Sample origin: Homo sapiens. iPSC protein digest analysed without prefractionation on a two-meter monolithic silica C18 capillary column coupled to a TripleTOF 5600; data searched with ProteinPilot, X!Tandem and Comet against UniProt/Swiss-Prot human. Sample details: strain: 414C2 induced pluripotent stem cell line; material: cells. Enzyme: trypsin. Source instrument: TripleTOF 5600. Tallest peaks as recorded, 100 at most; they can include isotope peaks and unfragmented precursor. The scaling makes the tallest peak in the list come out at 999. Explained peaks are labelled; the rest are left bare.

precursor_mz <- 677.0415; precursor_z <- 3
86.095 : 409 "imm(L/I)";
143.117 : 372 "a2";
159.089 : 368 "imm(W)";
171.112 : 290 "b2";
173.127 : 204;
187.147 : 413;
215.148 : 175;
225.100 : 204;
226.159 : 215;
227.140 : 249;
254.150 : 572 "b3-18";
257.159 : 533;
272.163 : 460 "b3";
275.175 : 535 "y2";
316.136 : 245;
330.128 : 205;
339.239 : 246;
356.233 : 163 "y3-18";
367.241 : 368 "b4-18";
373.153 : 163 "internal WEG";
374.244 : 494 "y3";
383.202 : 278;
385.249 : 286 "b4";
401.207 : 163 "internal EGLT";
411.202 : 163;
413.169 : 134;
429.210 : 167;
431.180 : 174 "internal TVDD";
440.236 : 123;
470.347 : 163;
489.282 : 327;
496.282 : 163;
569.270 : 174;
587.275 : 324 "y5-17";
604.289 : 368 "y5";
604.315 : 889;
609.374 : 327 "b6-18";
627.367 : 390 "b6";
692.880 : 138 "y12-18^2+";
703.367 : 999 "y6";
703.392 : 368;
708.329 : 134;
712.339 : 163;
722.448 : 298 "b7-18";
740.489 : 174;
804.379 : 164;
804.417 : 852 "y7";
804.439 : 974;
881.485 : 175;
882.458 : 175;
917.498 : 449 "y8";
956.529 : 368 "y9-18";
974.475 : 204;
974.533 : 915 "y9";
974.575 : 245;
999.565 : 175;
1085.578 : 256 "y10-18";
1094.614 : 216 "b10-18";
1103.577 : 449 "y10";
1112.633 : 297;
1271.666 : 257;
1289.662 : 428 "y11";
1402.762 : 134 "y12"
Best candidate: GLTLIELWEGLTVDDVQK
How sure: firm
Elemental formula: C92H149N21O30 | Calculated monoisotopic mass: 2028.0779 Da | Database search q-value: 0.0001 | From protein: Succinyl-CoA:3-ketoacid coenzyme A transferase 1, mitochondrial (OXCT1, P55809) | Location: 483-500